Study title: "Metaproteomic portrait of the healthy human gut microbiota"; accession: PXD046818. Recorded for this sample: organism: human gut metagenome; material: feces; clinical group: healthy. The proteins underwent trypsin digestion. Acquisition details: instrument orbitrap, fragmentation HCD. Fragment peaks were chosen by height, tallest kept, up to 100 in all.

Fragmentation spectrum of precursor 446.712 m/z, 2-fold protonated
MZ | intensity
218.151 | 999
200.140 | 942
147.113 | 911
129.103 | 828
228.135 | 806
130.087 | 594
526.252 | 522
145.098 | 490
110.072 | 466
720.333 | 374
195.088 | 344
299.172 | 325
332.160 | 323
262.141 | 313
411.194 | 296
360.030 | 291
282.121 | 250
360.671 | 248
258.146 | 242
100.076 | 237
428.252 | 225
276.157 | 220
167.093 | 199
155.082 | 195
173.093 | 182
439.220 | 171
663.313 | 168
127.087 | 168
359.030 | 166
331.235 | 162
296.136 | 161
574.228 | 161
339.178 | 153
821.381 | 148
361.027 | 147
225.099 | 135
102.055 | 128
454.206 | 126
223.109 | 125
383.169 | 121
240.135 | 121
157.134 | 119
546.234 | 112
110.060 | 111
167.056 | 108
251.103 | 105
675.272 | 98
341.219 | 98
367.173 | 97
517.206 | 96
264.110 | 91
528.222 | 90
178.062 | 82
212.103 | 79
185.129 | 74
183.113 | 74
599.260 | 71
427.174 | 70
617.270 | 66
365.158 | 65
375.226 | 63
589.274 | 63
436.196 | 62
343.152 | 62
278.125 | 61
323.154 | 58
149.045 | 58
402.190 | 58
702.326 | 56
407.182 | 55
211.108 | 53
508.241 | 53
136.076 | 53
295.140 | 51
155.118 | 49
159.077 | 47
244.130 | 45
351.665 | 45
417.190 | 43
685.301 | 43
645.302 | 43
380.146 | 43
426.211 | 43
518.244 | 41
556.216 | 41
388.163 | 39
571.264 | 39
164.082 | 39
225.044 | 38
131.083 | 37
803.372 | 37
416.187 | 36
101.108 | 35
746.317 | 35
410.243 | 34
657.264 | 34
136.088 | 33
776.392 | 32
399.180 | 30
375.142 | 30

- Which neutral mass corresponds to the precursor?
  It comes to 891.409 Da, via (m/z − 1.00728) × 2.

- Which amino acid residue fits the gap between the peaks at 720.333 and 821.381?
  Observed 101.048, residue mass 101.048, matched to threonine (T).

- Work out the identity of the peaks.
  K immonium (101.108); E immonium (102.055); H immonium (110.072); y1-H2O (129.103); y1-NH3 (130.087); Y immonium (136.076); a2 (145.098); y1 (147.113); b2-H2O (155.082); b2 (173.093); b3-H2O (212.103); y2-H2O (258.146); int GHS-H2O (264.110); y2 (276.157); int TGH-H2O (278.125); int GHS (282.121); int TGH (296.136); y5-H2O^2 (323.154); y5^2 (332.160); a4 (339.178); y6-H2O^2 (351.665); y6^2 (360.671); b4 (367.173); int SYE (380.146); int TGHS (383.169); int HSY (388.163); y7-H2O^2 (402.190); y7^2 (411.194); a5 (426.211); b5-H2O (436.196); y3 (439.220); b5 (454.206); y4-H2O (508.241); int HSYE (517.206); y4 (526.252); a6 (589.274); b6-H2O (599.260); b6 (617.270); y5-H2O (645.302); y5 (663.313); y6-H2O (702.326); y6 (720.333); b7 (746.317); y7-H2O (803.372); y7 (821.381)

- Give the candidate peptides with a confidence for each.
  ATGHSYEK
Est. probability: 99%
Runners-up: none close

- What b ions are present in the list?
  b2, b4, b5, b6 and b7.

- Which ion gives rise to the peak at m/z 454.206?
  You are looking at b5 at m/z 454.206, which corresponds to the first 5 residues (ATGHS), charge 1+.

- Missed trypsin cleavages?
  None were missed.

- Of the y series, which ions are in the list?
  y1, y2, y3, y4, y5, y6 and y7.